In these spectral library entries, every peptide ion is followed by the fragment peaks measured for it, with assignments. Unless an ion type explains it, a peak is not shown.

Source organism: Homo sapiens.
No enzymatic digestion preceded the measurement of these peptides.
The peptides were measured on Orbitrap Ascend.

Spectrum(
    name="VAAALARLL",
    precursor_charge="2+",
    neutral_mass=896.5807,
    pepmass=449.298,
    masses=[115.087, 132.102, 143.082, 143.118, 171.113, 214.119, 242.150, 313.187, 327.203, 401.288, 472.325, 585.409, 656.446, 727.483, 798.520],
    heights=[3, 8, 3, 22, 15, 2, 8, 2, 2, 4, 27, 45, 41, 100, 42],
    assignment=["int AA-CO", "y1", "int AA", "a2", "b2", "int AAA", "b3", "b4", "int AAAL", "y3", "y4", "y5", "y6", "y7", "y8"]
)
Estimated confidence: high